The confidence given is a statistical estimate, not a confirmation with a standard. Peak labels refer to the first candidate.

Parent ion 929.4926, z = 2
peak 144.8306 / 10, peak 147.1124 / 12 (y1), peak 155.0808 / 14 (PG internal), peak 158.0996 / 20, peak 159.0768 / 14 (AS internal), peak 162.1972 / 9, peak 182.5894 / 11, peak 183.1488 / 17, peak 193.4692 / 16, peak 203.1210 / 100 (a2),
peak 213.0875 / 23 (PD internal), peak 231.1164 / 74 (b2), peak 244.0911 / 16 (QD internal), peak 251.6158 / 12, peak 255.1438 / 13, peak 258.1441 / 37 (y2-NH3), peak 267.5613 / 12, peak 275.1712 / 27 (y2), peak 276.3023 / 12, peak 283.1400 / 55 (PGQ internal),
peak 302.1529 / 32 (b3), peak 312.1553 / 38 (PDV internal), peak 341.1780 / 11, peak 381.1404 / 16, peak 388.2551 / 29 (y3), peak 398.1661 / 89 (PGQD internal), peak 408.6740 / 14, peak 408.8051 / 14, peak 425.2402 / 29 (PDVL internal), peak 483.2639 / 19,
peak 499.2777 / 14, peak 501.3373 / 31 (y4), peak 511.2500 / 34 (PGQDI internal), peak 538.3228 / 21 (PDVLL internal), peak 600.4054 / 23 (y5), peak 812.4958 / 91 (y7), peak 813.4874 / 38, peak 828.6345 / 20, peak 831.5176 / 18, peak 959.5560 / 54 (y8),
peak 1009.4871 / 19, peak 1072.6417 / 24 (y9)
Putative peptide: MVASPGQDIFPDVLLQK (99%)
PTMs: none
Calculated mass: 1856.9706 Da
Backbone bonds with an ion: 10 of 16
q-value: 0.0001
Neutral mass: 1856.971 Da
Residues the ladder does not order: M1-V2, S4-D8, P11-D12

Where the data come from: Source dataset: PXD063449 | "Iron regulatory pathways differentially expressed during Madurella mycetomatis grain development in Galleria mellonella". Sampled organism(s): Madurella mycetomatis. Sample conditions: strain: MM55; material: mycelia; treatment: iron limitation; time: 7 days; medium: iron-deplete yeast nitrogen base with glucose and glutamine, pH 6.5; extract: SDS lysate, FASP tryptic digest. Proteolysis: trypsin. Mass spectrometer Q Exactive, fragmentation HCD.